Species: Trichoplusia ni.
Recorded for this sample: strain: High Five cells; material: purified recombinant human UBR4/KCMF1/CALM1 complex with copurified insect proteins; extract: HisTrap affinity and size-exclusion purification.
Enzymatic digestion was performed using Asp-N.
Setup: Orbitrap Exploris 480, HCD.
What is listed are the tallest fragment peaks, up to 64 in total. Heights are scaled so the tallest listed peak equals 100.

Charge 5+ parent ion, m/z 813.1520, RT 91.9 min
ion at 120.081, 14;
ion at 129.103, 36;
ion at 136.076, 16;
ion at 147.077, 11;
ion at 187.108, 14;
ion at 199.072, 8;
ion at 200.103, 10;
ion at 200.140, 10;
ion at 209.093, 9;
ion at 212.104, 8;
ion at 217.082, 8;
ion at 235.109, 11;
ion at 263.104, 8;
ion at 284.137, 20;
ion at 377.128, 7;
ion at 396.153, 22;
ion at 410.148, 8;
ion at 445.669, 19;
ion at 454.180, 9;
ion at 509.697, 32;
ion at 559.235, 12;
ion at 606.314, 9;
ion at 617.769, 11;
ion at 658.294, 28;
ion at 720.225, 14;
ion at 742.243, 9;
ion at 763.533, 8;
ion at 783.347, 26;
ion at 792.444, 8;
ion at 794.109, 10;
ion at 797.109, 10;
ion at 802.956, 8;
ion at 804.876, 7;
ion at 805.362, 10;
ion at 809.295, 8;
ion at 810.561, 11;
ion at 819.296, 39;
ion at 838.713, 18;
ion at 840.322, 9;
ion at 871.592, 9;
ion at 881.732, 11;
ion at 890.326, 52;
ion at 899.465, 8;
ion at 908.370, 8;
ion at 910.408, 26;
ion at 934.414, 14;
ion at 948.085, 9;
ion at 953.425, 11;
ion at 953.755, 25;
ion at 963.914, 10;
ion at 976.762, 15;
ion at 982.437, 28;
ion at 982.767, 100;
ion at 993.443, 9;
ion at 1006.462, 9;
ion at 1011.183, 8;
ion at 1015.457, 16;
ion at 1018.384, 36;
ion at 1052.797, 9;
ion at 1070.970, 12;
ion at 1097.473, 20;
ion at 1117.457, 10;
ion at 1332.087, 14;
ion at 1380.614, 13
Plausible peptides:
1. DFC(+57.02)HC(+57.02)VAQVSESQYEERAAASAPFSHYEFPGGYHQ: confident, 99%
Modifications: carbamidomethylation on C3 and carbamidomethylation on C5
Chemical formula: C178H245N49O58S2
Theoretical neutral mass: 4060.7169 Da
Explained intensity: 57%
Protein: Actin-like protein 6A isoform X1 (LOC113499955, A0A7E5W841)
Measured neutral mass: 4060.724 Da
Order not fixed by the main ion series: D1-F2, C3-C5, S12-Q13, Y14-A22, P23-S25, P30-Y33
Marked peaks: [(120.081, "Imm-F"), (136.076, "Imm-Y"), (147.077, "y1"), (187.108, "internal-VS"), (199.072, "internal-SE-H2O"), (200.103, "internal-AQ"), (212.104, "internal-PGG"), (217.082, "internal-SE"), (235.109, "a2"), (263.104, "b2"), (284.137, "y2"), (410.148, "b6++"), (445.669, "b7++"), (509.697, "b8++"), (559.235, "b9++"), (617.769, "y10++"), (658.294, "y6"), (720.225, "b5"), (783.347, "y13++"), (805.362, "y7"), (819.296, "b6"), (838.713, "y22+++"), (890.326, "b7"), (910.408, "y24+++"), (934.414, "y8"), (953.425, "y25+++"), (953.755, "y25+++ 13C"), (982.437, "y26+++"), (1015.457, "y27+++"), (1018.384, "b8"), (1097.473, "y9"), (1117.457, "b9")]